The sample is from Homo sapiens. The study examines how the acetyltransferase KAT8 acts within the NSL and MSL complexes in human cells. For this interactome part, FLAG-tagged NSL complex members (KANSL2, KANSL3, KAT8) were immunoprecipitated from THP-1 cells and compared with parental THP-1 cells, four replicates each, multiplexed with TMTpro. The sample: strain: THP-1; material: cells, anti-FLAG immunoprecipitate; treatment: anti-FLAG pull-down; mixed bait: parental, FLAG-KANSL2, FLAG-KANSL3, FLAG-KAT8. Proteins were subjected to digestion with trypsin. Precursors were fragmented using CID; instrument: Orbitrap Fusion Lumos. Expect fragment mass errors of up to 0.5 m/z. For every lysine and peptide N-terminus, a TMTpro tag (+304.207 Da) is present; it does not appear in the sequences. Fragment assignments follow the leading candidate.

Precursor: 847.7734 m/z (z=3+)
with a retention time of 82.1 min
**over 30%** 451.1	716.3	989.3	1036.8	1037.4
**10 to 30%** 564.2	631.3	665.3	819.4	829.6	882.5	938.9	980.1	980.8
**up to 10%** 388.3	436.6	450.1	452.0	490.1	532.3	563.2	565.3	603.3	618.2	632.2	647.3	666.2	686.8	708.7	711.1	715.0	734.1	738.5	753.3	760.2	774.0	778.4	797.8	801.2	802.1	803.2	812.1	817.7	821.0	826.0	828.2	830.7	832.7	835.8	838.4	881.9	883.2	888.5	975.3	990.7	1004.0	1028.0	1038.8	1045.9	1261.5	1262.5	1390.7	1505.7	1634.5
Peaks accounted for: 1036.8 -> b15-H2O²⁺ | 451.1 -> y1 | 989.3 -> b14²⁺ | 980.1 -> b14-H2O²⁺ | 564.2 -> y2 | 938.9 -> b13²⁺ | 882.5 -> b12²⁺ or y12-H2O²⁺ | 665.3 -> y3 | 631.3 -> b3 | 817.7 -> b11²⁺ | 760.2 -> b4 | 603.3 -> a3 | 778.4 -> y4 | 452.0 -> y1+i | 647.3 -> y3-H2O | 565.3 -> y2+i | 753.3 -> b10²⁺ | 1261.5 -> b8 | 666.2 -> y3+i | 686.8 -> b9-H2O²⁺ | 632.2 -> b3+i | 532.3 -> b2 | 1634.5 -> b11 | 888.5 -> b5 | 1505.7 -> b10 | 1262.5 -> b8+i
Top candidate: QVVEQDEEEDEELTLK [99%]
Mods: only the fixed ones
Calculated mass: 2540.2991 Da
Precursor mass error: -0.3 ppm
Matched intensity: 60%
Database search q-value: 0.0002
Source protein: Presenilin-1 (PSEN1, P49768)
Protein's organism: Homo sapiens
Residues whose order the peaks leave open: Q1-V2, D6-E8, E9-D10